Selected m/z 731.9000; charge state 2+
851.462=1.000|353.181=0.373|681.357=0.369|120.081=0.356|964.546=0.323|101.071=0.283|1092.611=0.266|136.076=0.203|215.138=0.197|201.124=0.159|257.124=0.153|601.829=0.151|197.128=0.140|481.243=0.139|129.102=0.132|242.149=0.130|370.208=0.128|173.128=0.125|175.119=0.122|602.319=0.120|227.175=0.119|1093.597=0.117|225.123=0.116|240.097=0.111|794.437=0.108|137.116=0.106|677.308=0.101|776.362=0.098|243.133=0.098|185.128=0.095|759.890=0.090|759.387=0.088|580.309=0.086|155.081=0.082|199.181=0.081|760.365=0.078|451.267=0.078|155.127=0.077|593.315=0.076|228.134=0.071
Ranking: {"ELQQLGITEYLR": "99%"}
Modified residues: none
Molecular formula: C65H107N17O21
Precursor mass error: +1.8 ppm
Share of listed intensity explained: 66%
Cleavages seen: 9 of 11
From protein: SLIT and NTRK-like protein 6 (SLITRK6, Q9H5Y7)
Species: Homo sapiens
Measured neutral mass: 1461.785 Da
Stretches of unproven order: E1-L2, Y10-L11
Assigned peaks:
m/z 851.462: y7
m/z 353.181: b3-18
m/z 681.357: y5
m/z 964.546: y8
m/z 101.071: immonium Q
m/z 1092.611: y9
m/z 136.076: immonium Y
m/z 215.138: a2
m/z 257.124: internal QQ
m/z 601.829: y10-18^2
m/z 481.243: b4-18
m/z 242.149: internal LQ
m/z 370.208: internal LQQ
m/z 175.119: y1
m/z 602.319: y10-17^2
m/z 225.123: b2-18
m/z 794.437: y6
m/z 243.133: b2
m/z 580.309: y4
m/z 451.267: y3

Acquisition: The analysed material came from Homo sapiens. The protease here was trypsin. These are HCD spectra.